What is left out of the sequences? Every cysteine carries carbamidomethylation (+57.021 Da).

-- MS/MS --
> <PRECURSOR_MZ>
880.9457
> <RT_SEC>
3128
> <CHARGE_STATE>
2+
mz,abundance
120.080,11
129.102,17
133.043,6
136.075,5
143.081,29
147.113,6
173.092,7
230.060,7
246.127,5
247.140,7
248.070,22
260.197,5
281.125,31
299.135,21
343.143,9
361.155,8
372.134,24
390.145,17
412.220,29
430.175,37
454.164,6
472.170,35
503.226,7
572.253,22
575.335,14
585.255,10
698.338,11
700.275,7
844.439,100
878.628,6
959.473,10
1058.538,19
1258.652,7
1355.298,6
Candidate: [Carbamyl]-VSCLSIVDPGDSDIIK
Chance of being right: 0.85
Mass error: +6.0 ppm | Bond coverage: 9 of 15 | Observed mass: 1759.877 Da
Peak labels: 147.113 [y1]; 260.197 [y2]; 575.335 [y5]; 844.439 [y8]; 959.473 [y9]; 1058.538 [y10]; 1258.652 [y12]; 143.081 [b1]; 390.145 [b3]; 503.226 [b4]; 129.102 [y1-H2O]; 372.134 [b3-H2O]; 572.253 [b5-H2O]; 230.060 [internal-SC-H2O]; 248.070 [internal-SC]; 343.143 [internal-SCL-H2O]; 361.155 [internal-SCL]; 472.170 [internal-PGDSD]; 133.043 [imm(C(cam))]

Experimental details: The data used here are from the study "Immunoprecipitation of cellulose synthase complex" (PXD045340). Taxonomy: Arabidopsis thaliana. Recorded for this sample: material: seedlings; genotype: expressing LTi6b-GFP; treatment: control bait LTi6b-GFP; time: 10 days old; extract: GFP-Trap immunoprecipitation, on-bead trypsin digest. Peptides were produced with trypsin as the protease. Instrument used: Q Exactive. Fragmentation used: HCD.